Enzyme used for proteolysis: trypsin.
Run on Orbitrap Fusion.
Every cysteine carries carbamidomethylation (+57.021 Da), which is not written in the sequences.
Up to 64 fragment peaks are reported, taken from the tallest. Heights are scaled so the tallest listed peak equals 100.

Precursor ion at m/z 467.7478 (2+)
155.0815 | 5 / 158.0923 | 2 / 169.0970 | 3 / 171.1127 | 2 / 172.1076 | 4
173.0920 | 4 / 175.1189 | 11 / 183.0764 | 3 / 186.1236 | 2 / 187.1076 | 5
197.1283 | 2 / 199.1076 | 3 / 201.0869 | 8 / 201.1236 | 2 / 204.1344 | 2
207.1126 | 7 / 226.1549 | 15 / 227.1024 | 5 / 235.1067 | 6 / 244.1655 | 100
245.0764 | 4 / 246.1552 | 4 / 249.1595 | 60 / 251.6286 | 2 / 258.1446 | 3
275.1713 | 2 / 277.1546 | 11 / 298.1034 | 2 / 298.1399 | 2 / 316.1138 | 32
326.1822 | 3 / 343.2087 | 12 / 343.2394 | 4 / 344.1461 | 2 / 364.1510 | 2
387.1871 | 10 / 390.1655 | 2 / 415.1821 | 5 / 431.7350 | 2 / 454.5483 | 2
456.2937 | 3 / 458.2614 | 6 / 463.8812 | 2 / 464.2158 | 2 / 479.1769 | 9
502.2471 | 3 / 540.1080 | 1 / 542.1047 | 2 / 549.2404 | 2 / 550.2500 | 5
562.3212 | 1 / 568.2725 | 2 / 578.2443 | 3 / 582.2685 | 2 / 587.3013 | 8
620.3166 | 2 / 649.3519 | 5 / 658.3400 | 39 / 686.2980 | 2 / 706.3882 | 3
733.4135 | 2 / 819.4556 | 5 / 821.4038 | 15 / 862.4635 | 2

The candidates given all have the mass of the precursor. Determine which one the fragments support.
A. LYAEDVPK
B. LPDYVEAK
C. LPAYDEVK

The answer is LYAEDVPK, option A. Ion matches (b and y): 6 for A, 1 for B and 1 for C.

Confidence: near certain, 99%
Peak annotations: 244.1655 is y2; 249.1595 is a2; 658.3400 is y6; 316.1138 is internal AED; 821.4038 is y7; 226.1549 is y2-H2O; 277.1546 is b2; 479.1769 is internal YAED; 587.3013 is y5; 201.0869 is internal AE; 207.1126 is internal YA-CO; 235.1067 is internal YA; 458.2614 is y4; 415.1821 is internal AEDV; 173.0920 is internal AE-CO; 245.0764 is internal ED; 183.0764 is internal AE-H2O; 364.1510 is internal YAE; 344.1461 is internal EDV; 197.1283 is internal VP; 298.1034 is internal AED-H2O